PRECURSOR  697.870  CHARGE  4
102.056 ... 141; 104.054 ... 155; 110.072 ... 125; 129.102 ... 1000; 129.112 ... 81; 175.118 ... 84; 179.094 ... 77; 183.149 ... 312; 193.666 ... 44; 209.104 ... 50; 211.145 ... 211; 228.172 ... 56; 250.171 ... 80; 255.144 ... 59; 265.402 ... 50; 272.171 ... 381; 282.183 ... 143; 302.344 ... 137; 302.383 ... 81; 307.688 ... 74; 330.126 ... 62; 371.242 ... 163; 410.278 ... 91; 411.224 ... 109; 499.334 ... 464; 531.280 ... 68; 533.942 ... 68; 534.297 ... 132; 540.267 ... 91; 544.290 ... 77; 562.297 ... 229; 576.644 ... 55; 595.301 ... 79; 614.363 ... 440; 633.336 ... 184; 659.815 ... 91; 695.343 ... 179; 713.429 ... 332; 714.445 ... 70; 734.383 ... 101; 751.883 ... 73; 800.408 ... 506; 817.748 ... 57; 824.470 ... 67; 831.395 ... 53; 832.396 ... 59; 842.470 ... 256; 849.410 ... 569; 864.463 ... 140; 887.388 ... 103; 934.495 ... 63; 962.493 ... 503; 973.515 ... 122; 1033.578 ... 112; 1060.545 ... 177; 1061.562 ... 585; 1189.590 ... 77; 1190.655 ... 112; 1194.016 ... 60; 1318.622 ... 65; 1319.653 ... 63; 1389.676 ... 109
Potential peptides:
1. [Gln->pyro-Glu]-QILSHATDLVKPLAEESMEVDKVPR: 99%
Modifications: cyclisation to pyroglutamate on the N-terminus
Calculated monoisotopic mass: 2787.4477 Da
Explained intensity: 80%
Backbone bonds with an ion: 21 of 24
Protein: Mitochondrial import inner membrane translocase subunit TIM54 (TIM54, P47045)
Precursor neutral mass: 2787.451 Da
Order not shown by the fragments: Q1-L3, S4-H5
Annotated peaks:
102.056 ... 141 immonium E; 104.054 ... 155 immonium M; 110.072 ... 125 immonium H; 129.102 ... 1000 unassigned; 129.112 ... 81 immonium R; 175.118 ... 84 y1; 179.094 ... 77 unassigned; 183.149 ... 312 PL-CO internal; 193.666 ... 44 unassigned; 209.104 ... 50 HA internal; 211.145 ... 211 PL internal; 228.172 ... 56 VK internal; 250.171 ... 80 y4++; 255.144 ... 59 y2-NH3; 265.402 ... 50 unassigned; 272.171 ... 381 y2; 282.183 ... 143 PLA internal; 302.344 ... 137 unassigned; 302.383 ... 81 unassigned; 307.688 ... 74 y5++; 330.126 ... 62 unassigned; 371.242 ... 163 y3; 410.278 ... 91 KPLA internal; 411.224 ... 109 PLAE internal; 499.334 ... 464 y4; 531.280 ... 68 b10++; 533.942 ... 68 y14+++; 534.297 ... 132 unassigned; 540.267 ... 91 PLAEE internal; 544.290 ... 77 b5-H2O; 562.297 ... 229 b5; 576.644 ... 55 y15+++; 595.301 ... 79 y10++; 614.363 ... 440 y5; 633.336 ... 184 b6; 659.815 ... 91 y11++; 695.343 ... 179 y12++; 713.429 ... 332 y6; 714.445 ... 70 unassigned; 734.383 ... 101 b7; 751.883 ... 73 y13++; 800.408 ... 506 y14++; 817.748 ... 57 y22+++; 824.470 ... 67 y7-H2O; 831.395 ... 53 b8-H2O; 832.396 ... 59 b8-NH3; 842.470 ... 256 y7; 849.410 ... 569 b8; 864.463 ... 140 y15++; 887.388 ... 103 unassigned; 934.495 ... 63 a9; 962.493 ... 503 b9; 973.515 ... 122 y8; 1033.578 ... 112 unassigned; 1060.545 ... 177 y9; 1061.562 ... 585 b10; 1189.590 ... 77 y10; 1190.655 ... 112 unassigned; 1194.016 ... 60 unassigned; 1318.622 ... 65 y11; 1319.653 ... 63 unassigned; 1389.676 ... 109 y12

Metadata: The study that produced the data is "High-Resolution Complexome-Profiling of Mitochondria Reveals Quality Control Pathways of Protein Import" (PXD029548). Source species: Saccharomyces cerevisiae. Sample details: material: isolated mitochondria; extract: digitonin-solubilised protein complexes, blue native gel slice; fraction: gel slice 113. Proteins were cut into peptides with trypsin. The instrument was Orbitrap Exploris 480.